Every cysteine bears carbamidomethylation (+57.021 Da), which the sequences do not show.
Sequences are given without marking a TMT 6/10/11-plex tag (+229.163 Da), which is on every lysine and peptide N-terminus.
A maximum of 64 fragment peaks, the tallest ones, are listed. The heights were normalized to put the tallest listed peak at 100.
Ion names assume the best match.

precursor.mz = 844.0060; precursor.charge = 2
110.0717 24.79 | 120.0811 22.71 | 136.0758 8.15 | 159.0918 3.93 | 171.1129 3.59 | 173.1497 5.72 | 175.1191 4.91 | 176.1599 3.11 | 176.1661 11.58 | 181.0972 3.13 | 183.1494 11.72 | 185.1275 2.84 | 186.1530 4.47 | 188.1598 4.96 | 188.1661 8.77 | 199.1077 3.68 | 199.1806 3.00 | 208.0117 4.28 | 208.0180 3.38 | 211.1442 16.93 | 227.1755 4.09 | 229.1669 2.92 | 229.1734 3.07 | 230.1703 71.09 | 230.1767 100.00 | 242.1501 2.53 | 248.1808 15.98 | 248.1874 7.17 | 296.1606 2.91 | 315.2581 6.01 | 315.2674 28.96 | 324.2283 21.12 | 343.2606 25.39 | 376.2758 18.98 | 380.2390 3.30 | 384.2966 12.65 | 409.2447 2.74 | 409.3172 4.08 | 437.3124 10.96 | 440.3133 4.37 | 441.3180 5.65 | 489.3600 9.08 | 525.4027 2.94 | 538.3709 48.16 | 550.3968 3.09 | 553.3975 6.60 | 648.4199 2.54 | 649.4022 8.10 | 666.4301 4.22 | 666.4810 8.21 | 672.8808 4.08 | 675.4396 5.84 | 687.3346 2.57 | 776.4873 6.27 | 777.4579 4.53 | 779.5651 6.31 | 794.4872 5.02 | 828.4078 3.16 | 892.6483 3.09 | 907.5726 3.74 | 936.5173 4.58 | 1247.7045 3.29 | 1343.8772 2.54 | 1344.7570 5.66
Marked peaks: 376.2758 [y1+], 489.3600 [y2+], 675.4396 [y3+], 776.4873 [y4+], 936.5173 [y5+], 1247.7045 [y8+], 1344.7570 [y9+], 672.8808 [y9++], 315.2581 [a1+], 159.0918 [immonium W], 230.1703 [tag ion]
Top hit: LPPTLCTWLK (confidence 0.90)
Modified residues: only the fixed ones
Formula: C74[13C]8H133N15[15N]2O18S
Theoretical neutral mass: 1685.9944 Da
Bond coverage: 7 of 9
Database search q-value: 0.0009
From protein: Rab3 GTPase-activating protein non-catalytic subunit (RAB3GAP2, Q9H2M9)
Protein positions: 1331-1340
Taxon: Homo sapiens
Observed mass: 1685.997 Da
Residues whose order the peaks leave open: P3-L5

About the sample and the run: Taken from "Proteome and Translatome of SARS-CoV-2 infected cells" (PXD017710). Sample from Homo sapiens. Experimental condition: run type: fraction series; material: cells; fraction: 8. Protein digestion was performed with trypsin. How were the spectra acquired? On Q Exactive HF, using HCD.